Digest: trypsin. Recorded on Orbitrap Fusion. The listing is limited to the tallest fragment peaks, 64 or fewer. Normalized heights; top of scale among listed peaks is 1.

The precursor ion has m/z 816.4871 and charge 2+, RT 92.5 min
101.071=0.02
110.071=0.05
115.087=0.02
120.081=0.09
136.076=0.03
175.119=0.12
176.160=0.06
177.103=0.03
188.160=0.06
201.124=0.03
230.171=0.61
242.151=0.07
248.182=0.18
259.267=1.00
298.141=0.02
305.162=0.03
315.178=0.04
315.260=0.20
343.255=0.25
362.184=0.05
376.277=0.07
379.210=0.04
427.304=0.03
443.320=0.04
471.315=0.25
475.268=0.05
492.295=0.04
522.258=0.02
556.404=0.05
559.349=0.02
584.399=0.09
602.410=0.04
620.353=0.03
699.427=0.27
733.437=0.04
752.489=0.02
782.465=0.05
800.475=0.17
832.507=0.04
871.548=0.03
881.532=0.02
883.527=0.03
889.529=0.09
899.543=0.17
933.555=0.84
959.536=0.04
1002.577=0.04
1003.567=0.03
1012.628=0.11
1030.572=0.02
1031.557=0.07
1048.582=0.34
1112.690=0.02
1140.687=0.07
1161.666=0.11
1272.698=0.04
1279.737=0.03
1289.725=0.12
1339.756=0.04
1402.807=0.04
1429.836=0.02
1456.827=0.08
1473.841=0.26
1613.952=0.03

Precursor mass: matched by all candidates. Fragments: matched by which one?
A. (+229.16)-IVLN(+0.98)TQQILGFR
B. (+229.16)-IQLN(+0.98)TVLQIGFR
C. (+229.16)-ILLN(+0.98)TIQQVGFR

B
b and y ions that find a matching peak: 8 for A, 18 for B and 4 for C.

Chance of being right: 99%
Annotation:
933.555,y8
230.171,intact tag
1048.582,y9
699.427,b4
471.315,b2
343.255,b1
315.260,a1
800.475,b5
899.543,b6
1289.725,y11
175.119,y1
1161.666,y10
1012.628,b7
120.081,Imm-F
584.399,b3
242.151,int. QL
1031.557,y9-NH3
1140.687,b8
362.184,y3-NH3
556.404,a3
782.465,b5-H2O
475.268,y4-NH3
1272.698,y11-NH3
379.210,y3
733.437,y6
492.295,y4
832.507,y7
443.320,a2
871.548,a6
620.353,y5
305.162,y2-NH3
201.124,int. TV
101.071,Imm-Q
1030.572,y9-H2O
1112.690,a8
881.532,b6-H2O